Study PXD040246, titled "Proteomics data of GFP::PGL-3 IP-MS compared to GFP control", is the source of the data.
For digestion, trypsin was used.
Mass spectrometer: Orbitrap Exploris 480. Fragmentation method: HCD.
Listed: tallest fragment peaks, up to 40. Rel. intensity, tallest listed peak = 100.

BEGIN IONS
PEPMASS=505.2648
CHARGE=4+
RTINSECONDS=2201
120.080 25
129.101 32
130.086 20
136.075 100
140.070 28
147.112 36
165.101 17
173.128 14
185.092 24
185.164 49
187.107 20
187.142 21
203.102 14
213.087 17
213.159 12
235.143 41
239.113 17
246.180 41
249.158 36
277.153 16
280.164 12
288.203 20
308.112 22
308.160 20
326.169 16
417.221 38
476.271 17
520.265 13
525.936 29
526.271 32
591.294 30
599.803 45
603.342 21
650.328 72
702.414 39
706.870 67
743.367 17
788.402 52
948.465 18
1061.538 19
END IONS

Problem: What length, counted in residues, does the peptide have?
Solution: Peptide length = 17 residues.

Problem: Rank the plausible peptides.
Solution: ETLVYLTHLDNKDTEVK
Posterior probability: 99%
Alternative assignments: none in contention

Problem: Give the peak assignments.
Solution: y1 (147.11); y2 (246.18); y4 (476.27); y5 (591.29); y7++ (417.22); y8 (948.47); y9 (1061.54); y10++ (599.80); y12++ (706.87); y13++ (788.40); y13+++ (525.94); b11++ (650.33); y1-H2O (129.10); y1-NH3 (130.09); b2-H2O (213.09); b3-H2O (326.17); a2 (203.10); internal-LV-CO (185.16); internal-LV (213.16); internal-TH (239.11); internal-YL-CO (249.16); internal-YL (277.15); Y immonium (136.08); y13+++ 13C (526.27)

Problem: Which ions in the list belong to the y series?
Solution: y1, y2, y4, y5, y7, y8, y9, y10, y12 and y13.

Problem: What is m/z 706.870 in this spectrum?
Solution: m/z 706.870 is identified as y12++, representing the last 12 residues (LTHLDNKDTEVK), charge 2+.

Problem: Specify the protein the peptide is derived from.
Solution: Importin N-terminal domain-containing protein (xpo-1, Q23089), residues 469 to 485.